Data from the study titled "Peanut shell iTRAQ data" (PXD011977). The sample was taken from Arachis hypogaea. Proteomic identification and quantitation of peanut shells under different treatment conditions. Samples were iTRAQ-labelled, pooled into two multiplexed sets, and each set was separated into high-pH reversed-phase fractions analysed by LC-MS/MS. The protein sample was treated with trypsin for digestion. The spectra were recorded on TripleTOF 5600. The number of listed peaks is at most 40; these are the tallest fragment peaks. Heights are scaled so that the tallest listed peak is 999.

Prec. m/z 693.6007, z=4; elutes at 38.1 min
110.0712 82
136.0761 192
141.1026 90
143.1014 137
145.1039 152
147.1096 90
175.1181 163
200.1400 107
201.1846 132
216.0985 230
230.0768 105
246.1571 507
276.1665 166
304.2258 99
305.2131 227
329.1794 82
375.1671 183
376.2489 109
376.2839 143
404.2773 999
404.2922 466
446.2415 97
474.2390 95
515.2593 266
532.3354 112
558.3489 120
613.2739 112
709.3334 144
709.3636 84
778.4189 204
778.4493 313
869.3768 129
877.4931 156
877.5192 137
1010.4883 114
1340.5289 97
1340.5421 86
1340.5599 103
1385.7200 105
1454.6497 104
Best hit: (+304.21)-VPGYGVITNIIN(+0.98)GGLEC(+57.02)GHGPDAR (probable)
Theoretical neutral mass: 2770.4015 Da | Precursor error: -10.0 ppm | Share of listed intensity explained: 60% | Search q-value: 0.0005
Assignments:
110.0712 82 imm(H)
136.0761 192 imm(Y)
141.1026 90 ?
143.1014 137 ?
145.1039 152 ?
147.1096 90 ?
175.1181 163 y1
200.1400 107 ?
201.1846 132 ?
216.0985 230 int TN
230.0768 105 int N(+0.98)GG
246.1571 507 y2
276.1665 166 ?
304.2258 99 ?
305.2131 227 whole tag
329.1794 82 ?
375.1671 183 int PGYG
376.2489 109 ?
376.2839 143 a1
404.2773 999 b1
404.2922 466 ?
446.2415 97 ?
474.2390 95 int PGYGV
515.2593 266 y5
532.3354 112 ?
558.3489 120 b3
613.2739 112 y12++
709.3334 144 y7
709.3636 84 ?
778.4189 204 ?
778.4493 313 b5
869.3768 129 y8
877.4931 156 ?
877.5192 137 b6
1010.4883 114 ?
1340.5289 97 ?
1340.5421 86 ?
1340.5599 103 y13
1385.7200 105 ?
1454.6497 104 ?